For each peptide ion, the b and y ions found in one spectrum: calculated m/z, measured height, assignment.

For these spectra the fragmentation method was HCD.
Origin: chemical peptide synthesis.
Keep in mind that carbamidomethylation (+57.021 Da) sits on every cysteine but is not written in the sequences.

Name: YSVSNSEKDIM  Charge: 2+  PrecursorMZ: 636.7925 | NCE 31
150.058[99] "y1"
251.103[93] "b2"
350.171[18] "b3"
437.203[9] "b4"
505.725[57] "b9(2+)"
635.307[14] "y5"
722.339[19] "y6"
836.382[32] "y7"
923.414[92] "y8"
1010.443[100] "b9"
1022.482[45] "y9"
1109.514[33] "y10"
1123.527[31] "b10"

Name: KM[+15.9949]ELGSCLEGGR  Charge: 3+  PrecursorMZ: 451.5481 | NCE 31
175.119[9] "y1"
232.140[4] "y2"
266.148[1] "y5(2+)"
276.138[3] "b2"
288.147[3] "b5(2+)"
289.162[65] "y3"
331.663[5] "b6(2+)"
346.163[3] "y6(2+)"
405.180[5] "b3"
418.204[100] "y4"
518.264[9] "b4"
531.289[52] "y5"
575.286[18] "b5"
662.318[12] "b6"
691.319[9] "y6"
822.348[15] "b7"
935.432[1] "b8"

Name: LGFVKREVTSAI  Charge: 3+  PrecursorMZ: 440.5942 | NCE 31
132.102[100] "y1"
171.113[14] "b2"
203.139[13] "y2"
318.181[25] "b3"
391.219[2] "y4"
415.748[5] "b7(2+)"
417.250[5] "b4"
465.282[8] "b8(2+)"
501.801[6] "y9(2+)"
515.806[9] "b9(2+)"
559.322[23] "b10(2+)"
594.840[24] "b11(2+)"
603.846[8] "y11(2+)"
830.488[4] "b7"
903.526[2] "y8"
929.557[4] "b8"
1030.604[1] "b9"

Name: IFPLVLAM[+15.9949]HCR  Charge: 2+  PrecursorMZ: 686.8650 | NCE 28
175.119[2] "y1"
261.160[7] "b2"
335.150[2] "y2"
358.213[3] "b3"
451.720[3] "y7(2+)"
472.209[2] "y3"
556.789[100] "y9(2+)"
570.365[2] "b5"
619.244[3] "y4"
630.323[10] "y10(2+)"
690.281[9] "y5"
803.365[14] "y6"
902.434[8] "y7"
1015.518[2] "y8"
1112.570[14] "y9"

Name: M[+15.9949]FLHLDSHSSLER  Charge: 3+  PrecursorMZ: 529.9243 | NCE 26
175.119[7] "y1"
295.111[15] "b2"
304.162[2] "y2"
364.688[11] "y6(2+)"
387.186[1] "b6(2+)"
408.195[100] "b3"
417.246[3] "y3"
465.717[6] "y8(2+)"
504.278[19] "y4"
522.259[19] "y9(2+)"
542.748[14] "b9(2+)"
545.254[6] "b4"
586.264[2] "b10(2+)"
590.789[62] "y10(2+)"
591.310[52] "y5"
642.806[2] "b11(2+)"
647.331[43] "y11(2+)"
658.338[3] "b5"
707.327[7] "b12(2+)"
720.865[14] "y12(2+)"
728.369[2] "y6"
773.365[40] "b6"
815.401[3] "y7"
860.397[6] "b7"
930.428[4] "y8"
1043.512[3] "y9"

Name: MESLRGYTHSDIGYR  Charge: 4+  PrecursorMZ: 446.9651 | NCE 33
175.119[25] "y1"
261.090[7] "b2"
338.182[6] "y2"
395.204[49] "y3"
424.206[18] "y7(2+)"
474.730[2] "y8(2+)"
479.913[3] "y12(3+)"
508.288[79] "y4"
508.923[26] "y13(3+)"
551.938[64] "y14(3+)"
584.773[6] "y10(2+)"
617.308[3] "b5"
623.315[43] "y5"
662.823[3] "y11(2+)"
710.347[100] "y6"
719.365[4] "y12(2+)"
762.881[3] "y13(2+)"
847.406[7] "y7"
938.440[2] "b8"

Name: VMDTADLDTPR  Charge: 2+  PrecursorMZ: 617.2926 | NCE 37
175.119[22] "y1"
231.116[20] "b2"
272.172[20] "y2"
346.143[6] "b3"
373.219[57] "y3"
488.246[13] "y4"
601.330[36] "y5"
716.357[38] "y6"
787.394[35] "y7"
888.442[49] "y8"
1003.469[100] "y9"
1134.510[18] "y10"

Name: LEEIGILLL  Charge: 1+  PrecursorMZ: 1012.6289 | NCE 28
245.186[12] "y2"
372.177[31] "b3"
485.261[16] "b4"
542.282[51] "b5"
655.366[100] "b6"
768.450[57] "b7"
881.534[31] "b8"

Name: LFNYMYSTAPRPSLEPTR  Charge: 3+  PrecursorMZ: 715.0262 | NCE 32
175.119[9] "y1"
261.160[20] "b2"
373.219[18] "y3"
375.203[20] "b3"
526.796[9] "y9(2+)"
538.266[5] "b4"
562.315[6] "y10(2+)"
612.838[7] "y11(2+)"
656.354[30] "y12(2+)"
737.886[67] "y13(2+)"
799.431[12] "y7"
803.406[76] "y14(2+)"
884.938[52] "y15(2+)"
885.930[18] "b15(2+)"
934.456[4] "b16(2+)"
941.959[100] "y16(2+)"
1015.494[16] "y17(2+)"

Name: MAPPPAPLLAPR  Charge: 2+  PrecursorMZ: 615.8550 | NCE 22
466.290[3] "y9(2+)"
514.816[100] "y10(2+)"
834.520[2] "y8"
931.572[4] "y9"
1028.625[1] "y10"

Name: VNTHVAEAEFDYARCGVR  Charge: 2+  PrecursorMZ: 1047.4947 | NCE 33
175.119[56] "y1"
331.209[10] "y3"
452.225[94] "b4"
491.239[14] "y4"
551.294[62] "b5"
622.331[29] "b6"
672.312[23] "y11(2+)"
751.373[23] "b7"
772.352[16] "y13(2+)"
821.886[9] "y14(2+)"
822.410[31] "b8"
881.441[100] "y7"
890.415[32] "y15(2+)"
940.939[33] "y16(2+)"
951.453[29] "b9"
960.439[10] "b17(2+)"
997.961[11] "y17(2+)"
1143.536[19] "y9"
1213.548[58] "b11"
1343.616[26] "y11"
1543.696[20] "y13"
1919.870[16] "b17"

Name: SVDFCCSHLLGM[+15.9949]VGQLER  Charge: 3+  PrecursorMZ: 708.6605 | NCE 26
175.119[3] "y1"
187.108[25] "b2"
302.135[17] "b3"
304.162[2] "y2"
417.246[2] "y3"
424.718[1] "y7(2+)"
449.203[2] "b4"
453.229[1] "y8(2+)"
545.304[3] "y4"
553.723[2] "b9(2+)"
602.326[17] "y5"
610.265[1] "b10(2+)"
634.843[2] "y11(2+)"
638.776[2] "b11(2+)"
678.359[3] "y12(2+)"
701.394[6] "y6"
712.294[3] "b12(2+)"
758.374[12] "y13(2+)"
838.389[24] "y14(2+)"
848.429[2] "y7"
905.451[14] "y8"
911.923[23] "y15(2+)"
969.437[100] "y16(2+)"
1018.535[5] "y9"
1106.439[1] "b9"
1131.619[2] "y10"
1219.523[2] "b10"

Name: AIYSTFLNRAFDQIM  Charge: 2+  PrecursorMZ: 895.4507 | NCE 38
150.058[36] "y1"
185.128[100] "b2"
263.142[36] "y2"
348.192[29] "b3"
435.224[9] "b4"
683.340[7] "b6"
880.435[11] "y7"
994.477[44] "y8"
1066.568[39] "b9"
1107.562[39] "y9"
1137.605[16] "b10"
1254.630[42] "y10"
1284.674[8] "b11"
1355.678[32] "y11"
1399.700[97] "b12"
1442.710[35] "y12"
1527.759[24] "b13"
1605.773[20] "y13"

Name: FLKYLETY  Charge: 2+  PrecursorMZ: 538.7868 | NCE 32
182.081[100] "y1"
261.160[14] "b2"
283.129[55] "y2"
389.255[5] "b3"
552.318[20] "b4"
665.402[12] "b5"
794.445[22] "b6"
816.414[31] "y6"
895.492[8] "b7"
929.498[8] "y7"